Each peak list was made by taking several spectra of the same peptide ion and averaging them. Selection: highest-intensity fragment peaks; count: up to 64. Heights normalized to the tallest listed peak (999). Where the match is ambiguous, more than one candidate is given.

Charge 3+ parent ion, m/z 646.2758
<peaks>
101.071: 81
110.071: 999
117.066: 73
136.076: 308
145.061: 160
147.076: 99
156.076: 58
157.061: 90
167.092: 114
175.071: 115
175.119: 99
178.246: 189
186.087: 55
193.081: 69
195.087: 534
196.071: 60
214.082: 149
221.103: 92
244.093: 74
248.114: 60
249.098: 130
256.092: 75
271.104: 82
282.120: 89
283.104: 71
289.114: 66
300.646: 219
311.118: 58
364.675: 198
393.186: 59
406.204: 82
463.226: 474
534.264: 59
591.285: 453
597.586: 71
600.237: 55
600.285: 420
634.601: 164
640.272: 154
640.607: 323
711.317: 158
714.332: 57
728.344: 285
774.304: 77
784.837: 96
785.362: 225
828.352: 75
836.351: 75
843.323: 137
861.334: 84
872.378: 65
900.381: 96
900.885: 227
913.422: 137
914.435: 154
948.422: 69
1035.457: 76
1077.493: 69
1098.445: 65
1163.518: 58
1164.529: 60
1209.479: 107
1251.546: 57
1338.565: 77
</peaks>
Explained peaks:
y_1: 147.076
y_5: 534.264
y_6: 591.285
y_7: 728.344
y_7^2: 364.675
y_9: 913.422
y_11: 1163.518
y_16^2: 784.837
y_17^2: 828.352
y_19^2: 900.381
b_2: 195.087
b_3: 282.120
b_7: 600.237
b_9: 774.304
b_10: 861.334
b_13: 1209.479
y_7-NH3: 711.317
b_10-H2O: 843.323
a_2: 167.092
prec-H2O^3: 640.272
int GS-CO: 117.066
int GS: 145.061
int SS-H2O: 157.061
int SS: 175.071
int GQ: 186.087
int GSGS: 289.114
Imm-Q: 101.071
Imm-H: 110.071
Imm-Y: 136.076
prec-H2O^3+i: 640.607
y_9+i: 914.435
y_11+i: 1164.529
Likeliest peptide: HGSSSGSSSSYGQHGSGSRQ (secure)
PTMs: none
Calculated mass: 1935.8056 Da
Share of listed intensity explained: 59%
Protein match: Hornerin (HRNR, Q86YZ3)
Organism: Homo sapiens

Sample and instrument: The biological source of the sample is Homo sapiens. Which fragmentation method? HCD.